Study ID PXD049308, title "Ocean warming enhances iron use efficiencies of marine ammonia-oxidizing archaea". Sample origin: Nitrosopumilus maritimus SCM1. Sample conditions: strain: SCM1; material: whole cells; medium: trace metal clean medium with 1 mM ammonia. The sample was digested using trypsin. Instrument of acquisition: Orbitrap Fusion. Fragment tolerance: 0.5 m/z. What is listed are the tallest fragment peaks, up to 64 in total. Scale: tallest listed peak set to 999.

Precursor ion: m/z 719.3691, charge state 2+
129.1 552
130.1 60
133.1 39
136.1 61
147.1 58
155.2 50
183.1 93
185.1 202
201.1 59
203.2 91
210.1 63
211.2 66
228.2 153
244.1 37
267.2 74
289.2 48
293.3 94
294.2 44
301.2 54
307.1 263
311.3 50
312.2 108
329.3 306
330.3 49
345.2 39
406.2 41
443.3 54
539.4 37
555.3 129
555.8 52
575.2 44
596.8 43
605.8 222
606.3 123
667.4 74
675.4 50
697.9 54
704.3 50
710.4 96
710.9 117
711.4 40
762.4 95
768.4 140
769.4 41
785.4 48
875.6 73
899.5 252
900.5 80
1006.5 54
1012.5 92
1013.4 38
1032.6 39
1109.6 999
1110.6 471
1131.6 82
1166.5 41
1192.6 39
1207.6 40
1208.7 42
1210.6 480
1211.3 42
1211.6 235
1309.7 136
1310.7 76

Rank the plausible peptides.
KVTPIMTC[Carbamidomethyl]TVC[Carbamidomethyl]K
Conf.: confident

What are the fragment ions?
ion	m/z
y9	1109.6
y1-H2O	129.1
y10	1210.6
y9 iso1	1110.6
b3	329.3
y2	307.1
y7	899.5
y10^2	605.8
b2	228.2
y6	768.4
y11	1309.7
y9^2	555.3
b3-NH3	312.2
p-H2O^2	710.4
y8	1012.5
b10	1131.6
y7 iso1	900.5
y11 iso1	1310.7
y5	667.4
b2-NH3	211.2
b2-H2O	210.1
y1	147.1
a3	301.2
b3-H2O	311.3
y2-H2O	289.2
y10-H2O^2	596.8
y6 iso1	769.4
y3	406.2
y10-H2O	1192.6
b9	1032.6
y8 iso1	1013.4
b5	539.4

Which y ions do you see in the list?
y1, y2, y3, y5, y6, y7, y8, y9, y10 and y11.

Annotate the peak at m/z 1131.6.
At m/z 1131.6 the ion is b10, which denotes the first 10 residues (KVTPIMTCTV), charge 1+.

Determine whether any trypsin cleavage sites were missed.
The peptide has 1, after K1.

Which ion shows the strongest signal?
The peak at m/z 1109.6 is the ion y9, which here means the last 9 residues (PIMTCTVCK), charge 1+.